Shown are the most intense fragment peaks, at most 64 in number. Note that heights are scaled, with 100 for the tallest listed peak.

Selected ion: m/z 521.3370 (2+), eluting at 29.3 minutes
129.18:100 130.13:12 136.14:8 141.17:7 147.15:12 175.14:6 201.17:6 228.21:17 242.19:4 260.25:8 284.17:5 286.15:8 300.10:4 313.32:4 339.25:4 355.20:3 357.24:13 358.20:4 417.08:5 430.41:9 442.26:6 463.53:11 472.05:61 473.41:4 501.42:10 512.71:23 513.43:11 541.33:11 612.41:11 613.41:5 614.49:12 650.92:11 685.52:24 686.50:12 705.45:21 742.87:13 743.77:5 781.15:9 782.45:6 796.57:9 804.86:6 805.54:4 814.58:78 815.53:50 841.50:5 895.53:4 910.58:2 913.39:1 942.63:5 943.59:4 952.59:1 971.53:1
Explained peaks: y_1 +K = 147.15; y_2 +L = 260.25; y_4 +GL = 430.41; y_5 +A = 501.42; y_6 +L = 614.49; y_7 +A = 685.52; y_8 +E = 814.58; y_9 +K = 942.63; y_9++ = 472.05; b_2 +VK = 228.21; b_3 +E = 357.24; b_5 +AL = 541.33; b_6 +A = 612.41; b_8 +GL = 782.45; b_9 +L = 895.53; y_1-H2O = 129.18; y_2-H2O = 242.19; y_8-H2O = 796.57; b_3-H2O = 339.25; prec-H2O++ = 512.71; b_3 13C = 358.20; b_6 13C = 613.41; y_7 13C = 686.50; y_8 13C = 815.53
Match: VKEALAGLLK - 99%
Modifications: none; Molecular formula: C48H88N12O13; Calculated mass: 1040.6594 Da; Bonds covered: 8 of 9; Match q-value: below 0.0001; Protein: Microtubule-actin cross-linking factor 1, isoforms 1/2/3/4 (Macf1, Q9QXZ0); Taxon: Mus musculus

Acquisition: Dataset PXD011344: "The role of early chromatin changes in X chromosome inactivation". Biological source: Mus musculus. Recorded for this sample: strain: TX1072 female embryonic stem cell line or derived clone; material: embryonic stem cell nuclear extract; extract: anti-FLAG immunoprecipitation, on-bead digest. The protease here was trypsin. Measured on Orbitrap Fusion (HCD). MS2 resolution: low (0.5 m/z tolerance).